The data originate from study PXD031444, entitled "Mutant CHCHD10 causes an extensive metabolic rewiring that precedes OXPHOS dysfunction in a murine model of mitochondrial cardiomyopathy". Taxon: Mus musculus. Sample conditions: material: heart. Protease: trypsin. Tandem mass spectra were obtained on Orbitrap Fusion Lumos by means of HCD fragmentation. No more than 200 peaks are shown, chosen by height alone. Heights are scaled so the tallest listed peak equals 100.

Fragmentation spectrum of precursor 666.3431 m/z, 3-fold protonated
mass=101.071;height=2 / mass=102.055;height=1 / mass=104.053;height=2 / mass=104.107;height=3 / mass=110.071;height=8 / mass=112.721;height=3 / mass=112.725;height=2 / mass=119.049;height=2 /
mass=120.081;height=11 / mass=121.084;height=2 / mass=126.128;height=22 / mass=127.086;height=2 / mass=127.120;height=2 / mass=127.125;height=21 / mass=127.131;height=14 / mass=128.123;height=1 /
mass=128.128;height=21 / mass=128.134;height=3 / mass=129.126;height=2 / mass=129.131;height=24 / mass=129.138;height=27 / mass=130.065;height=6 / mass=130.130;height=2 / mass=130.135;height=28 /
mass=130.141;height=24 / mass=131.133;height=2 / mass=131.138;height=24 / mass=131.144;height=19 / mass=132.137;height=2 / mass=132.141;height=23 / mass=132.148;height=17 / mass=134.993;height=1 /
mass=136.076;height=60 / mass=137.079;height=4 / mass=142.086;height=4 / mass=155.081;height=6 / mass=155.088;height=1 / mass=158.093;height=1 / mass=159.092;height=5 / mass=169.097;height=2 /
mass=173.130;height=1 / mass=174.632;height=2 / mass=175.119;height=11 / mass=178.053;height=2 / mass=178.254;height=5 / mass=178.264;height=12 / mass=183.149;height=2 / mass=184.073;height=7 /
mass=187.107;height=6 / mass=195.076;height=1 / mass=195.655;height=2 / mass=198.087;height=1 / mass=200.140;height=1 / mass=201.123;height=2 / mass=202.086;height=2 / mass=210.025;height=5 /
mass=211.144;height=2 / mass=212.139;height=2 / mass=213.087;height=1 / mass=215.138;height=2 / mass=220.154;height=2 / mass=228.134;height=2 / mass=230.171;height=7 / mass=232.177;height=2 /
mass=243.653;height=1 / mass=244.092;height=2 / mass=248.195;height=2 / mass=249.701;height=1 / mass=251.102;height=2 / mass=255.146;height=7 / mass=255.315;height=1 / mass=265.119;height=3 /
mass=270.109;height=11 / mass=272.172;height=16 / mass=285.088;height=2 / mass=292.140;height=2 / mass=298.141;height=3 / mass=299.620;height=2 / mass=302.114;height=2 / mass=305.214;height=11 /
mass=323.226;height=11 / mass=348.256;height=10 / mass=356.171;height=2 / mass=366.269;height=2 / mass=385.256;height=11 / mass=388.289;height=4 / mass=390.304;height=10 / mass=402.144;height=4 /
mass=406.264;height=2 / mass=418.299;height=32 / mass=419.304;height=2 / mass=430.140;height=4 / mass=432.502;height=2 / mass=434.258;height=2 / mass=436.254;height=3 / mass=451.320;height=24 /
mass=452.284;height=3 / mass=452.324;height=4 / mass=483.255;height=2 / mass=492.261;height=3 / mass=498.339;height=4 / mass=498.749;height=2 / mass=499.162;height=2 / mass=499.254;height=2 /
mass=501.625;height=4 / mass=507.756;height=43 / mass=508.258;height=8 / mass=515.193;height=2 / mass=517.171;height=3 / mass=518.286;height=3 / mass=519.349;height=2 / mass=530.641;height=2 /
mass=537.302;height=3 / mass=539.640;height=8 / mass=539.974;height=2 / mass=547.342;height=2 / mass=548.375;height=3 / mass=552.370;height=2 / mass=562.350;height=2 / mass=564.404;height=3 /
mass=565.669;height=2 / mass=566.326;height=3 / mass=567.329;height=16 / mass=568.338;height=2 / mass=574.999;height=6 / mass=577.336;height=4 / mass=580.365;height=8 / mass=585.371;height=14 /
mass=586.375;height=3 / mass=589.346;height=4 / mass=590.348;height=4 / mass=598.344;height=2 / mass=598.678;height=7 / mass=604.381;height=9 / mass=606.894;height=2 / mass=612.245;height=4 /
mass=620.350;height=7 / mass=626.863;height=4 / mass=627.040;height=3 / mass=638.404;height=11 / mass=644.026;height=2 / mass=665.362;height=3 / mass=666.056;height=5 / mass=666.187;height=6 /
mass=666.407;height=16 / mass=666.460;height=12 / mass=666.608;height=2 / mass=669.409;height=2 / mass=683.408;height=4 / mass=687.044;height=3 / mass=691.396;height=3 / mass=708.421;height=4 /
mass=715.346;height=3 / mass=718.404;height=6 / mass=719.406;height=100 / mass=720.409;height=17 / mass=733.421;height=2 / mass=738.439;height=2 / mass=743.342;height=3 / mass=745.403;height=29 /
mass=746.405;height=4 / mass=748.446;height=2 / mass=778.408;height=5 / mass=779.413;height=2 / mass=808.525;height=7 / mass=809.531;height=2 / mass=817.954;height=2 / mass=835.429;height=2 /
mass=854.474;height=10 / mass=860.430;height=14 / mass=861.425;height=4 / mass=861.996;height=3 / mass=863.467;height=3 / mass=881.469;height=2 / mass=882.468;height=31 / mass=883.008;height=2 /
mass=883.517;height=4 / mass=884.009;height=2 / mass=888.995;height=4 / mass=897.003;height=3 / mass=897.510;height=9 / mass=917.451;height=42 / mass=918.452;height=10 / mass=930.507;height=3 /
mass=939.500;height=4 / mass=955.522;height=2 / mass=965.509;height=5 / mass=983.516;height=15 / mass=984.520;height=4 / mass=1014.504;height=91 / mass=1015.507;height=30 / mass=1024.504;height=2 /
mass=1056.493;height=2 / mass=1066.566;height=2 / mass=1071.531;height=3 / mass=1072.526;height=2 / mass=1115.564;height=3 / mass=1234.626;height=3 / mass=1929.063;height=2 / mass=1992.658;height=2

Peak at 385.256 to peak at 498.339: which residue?
The match is leucine or isoleucine (L/I): gap 113.083, residue mass 113.084.

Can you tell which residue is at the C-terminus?
The residue is arginine (R).

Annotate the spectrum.
175.119 y1, 272.172 y2, 385.256 y3, 498.339 y4, 585.371 y5, 745.403 y6, 860.430 y7, 917.451 y8, 1014.504 y9, 507.756 y9++, 418.299 b1, 604.381 b2, 719.406 b3, 882.468 b4, 983.516 b5, 158.093 y1-NH3, 255.146 y2-NH3, 498.749 y9-H2O++, 965.509 b5-H2O, 390.304 a1, 854.474 a4, 955.522 a5, 127.086 internal-PG-CO, 155.081 internal-PG, 173.130 internal-SI-CO, 183.149 internal-LP-CO, 201.123 internal-SI, 211.144 internal-LP, 265.119 internal-YT, 270.109 internal-PGD, 302.114 internal-WD, 430.140 internal-PGDC[Carbamidomethyl], 517.171 internal-PGDC[Carbamidomethyl]S, 136.076 Imm-Y, 159.092 Imm-W, 305.214 tag ion, 126.128 tag reporter, 127.120 tag reporter, 127.125 tag reporter, 127.131 tag reporter, 128.123 tag reporter, 128.128 tag reporter, 128.134 tag reporter, 129.126 tag reporter, 129.131 tag reporter, 129.138 tag reporter, 130.130 tag reporter, 130.135 tag reporter, 130.141 tag reporter, 131.133 tag reporter, 131.138 tag reporter, 131.144 tag reporter, 132.137 tag reporter, 132.141 tag reporter, 132.148 tag reporter, 137.079 Imm-Y 13C, 419.304 b1 13C, 499.254 y9-H2O++ 13C, 508.258 y9++ 13C, 586.375 y5 13C, 720.409 b3 13C, 746.405 y6 13C, 918.452 y8 13C, 984.520 b5 13C, 1015.507 y9 13C

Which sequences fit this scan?
  [TMTpro]-IWDYTPGDC[Carbamidomethyl]SILPR (0.99)